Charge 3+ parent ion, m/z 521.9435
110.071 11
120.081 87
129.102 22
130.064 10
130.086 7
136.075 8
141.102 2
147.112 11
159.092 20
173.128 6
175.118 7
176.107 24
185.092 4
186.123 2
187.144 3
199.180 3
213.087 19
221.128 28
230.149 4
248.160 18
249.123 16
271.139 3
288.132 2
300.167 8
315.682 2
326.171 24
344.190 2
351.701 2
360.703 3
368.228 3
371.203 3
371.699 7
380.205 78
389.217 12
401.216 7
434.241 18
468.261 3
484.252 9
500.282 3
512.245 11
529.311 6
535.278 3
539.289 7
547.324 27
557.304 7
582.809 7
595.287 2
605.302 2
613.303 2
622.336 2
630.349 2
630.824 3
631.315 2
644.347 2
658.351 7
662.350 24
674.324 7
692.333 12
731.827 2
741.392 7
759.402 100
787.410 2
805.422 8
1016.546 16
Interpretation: FTGK[GG]GSLPDLWTK [moderate]; else FTGK[GG]GSIPDLWTK [very weak]
Mass alone cannot separate the I and L versions.
Measured neutral mass: 1562.809 Da
Interpreted peaks (best match): [(120.081, "immonium F"), (129.102, "y1-H2O"), (130.086, "y1-NH3"), (147.112, "y1"), (159.092, "immonium W"), (185.092, "int PD-CO"), (213.087, "int PD"), (221.128, "a2"), (230.149, "y2-H2O"), (248.160, "y2"), (249.123, "b2"), (288.132, "b3-H2O"), (300.167, "int GK[GG]"), (326.171, "int LPD"), (371.203, "y6-H2O²⁺"), (380.205, "y6²⁺"), (401.216, "int TGK[GG]"), (434.241, "y3"), (500.282, "int K[GG]GSL"), (529.311, "y4-H2O"), (547.324, "y4"), (605.302, "b5"), (658.351, "y11²⁺"), (662.350, "y5"), (674.324, "b6-H2O"), (692.333, "b6"), (741.392, "y6-H2O"), (759.402, "y6"), (787.410, "b7-H2O"), (805.422, "b7"), (1016.546, "y9")]

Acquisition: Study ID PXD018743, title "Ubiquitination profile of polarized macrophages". Organism: Mus musculus. Sample details: material: macrophages; treatment: lipopolysaccharide; extract: K-ε-GG ubiquitin remnant peptide enrichment. Protease: trypsin. Acquisition details: instrument Q Exactive, fragmentation HCD.